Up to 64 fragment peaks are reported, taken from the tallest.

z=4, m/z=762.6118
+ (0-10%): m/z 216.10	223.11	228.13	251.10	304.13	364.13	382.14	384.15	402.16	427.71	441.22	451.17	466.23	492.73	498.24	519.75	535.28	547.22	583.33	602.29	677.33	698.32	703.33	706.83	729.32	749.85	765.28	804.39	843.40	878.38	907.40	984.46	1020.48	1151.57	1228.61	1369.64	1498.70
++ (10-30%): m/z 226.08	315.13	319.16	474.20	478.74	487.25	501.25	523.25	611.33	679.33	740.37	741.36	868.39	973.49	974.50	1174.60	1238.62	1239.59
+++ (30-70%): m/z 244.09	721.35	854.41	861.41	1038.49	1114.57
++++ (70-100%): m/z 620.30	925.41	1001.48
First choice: GVFHGIENFINEASYMSILGM[Oxidation]TPGFGDK [0.99]
Theoretical neutral mass: 3046.4205 Da
Precursor error: -0.8 ppm
Intensity explained: 87%
Cleavages seen: 20 of 27
From protein: Glutamate dehydrogenase 1, mitochondrial (GLUD1, P00366)
Protein's organism: Bos taurus
Observed mass: 3046.418 Da
Order taken from the database: G1-H4, A13-Y15, G26-K28
Fragment matches: y3 (319.16), y4 (466.23), y5 (523.25), y6 (620.30), y7 (721.35), y8 (868.39), y9 (925.41), y10 (1038.49), y10^2 (519.75), y11 (1151.57), y12 (1238.62), y13 (1369.64), b4 (441.22), b5 (498.24), b6 (611.33), b7 (740.37), b8 (854.41), b8^2 (427.71), b9 (1001.48), b9^2 (501.25), b10 (1114.57), b11 (1228.61), b12^2 (679.33), y6-18 (602.29), y7-18 (703.33), y8-64 (804.39), y9-64 (861.41), y9-18 (907.40), y10-64 (974.50), y10-18 (1020.48), y12-64 (1174.60), b9-17 (984.46), b9-17^2 (492.73), b14-17 (1498.70), b14-17^2 (749.85), a6 (583.33), a9 (973.49), int EN-28 (216.10), int SY-28 (223.11), int EN-18 (226.08), int IN (228.13), int EN (244.09), int SY (251.10), int NEA (315.13), int SYM-18 (364.13), int SYM (382.14), int NEAS (402.16), int PGFGD (474.20)

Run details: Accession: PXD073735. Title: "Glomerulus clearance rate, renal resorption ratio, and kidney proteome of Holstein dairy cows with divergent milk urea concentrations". The sample analysed here came from Bos taurus. Sample conditions: strain: German Holstein; material: kidney cortex and medulla; medium: total mixed ration, 15% crude protein. Peptides were produced with trypsin as the protease. Acquisition was done on Q Exactive HF.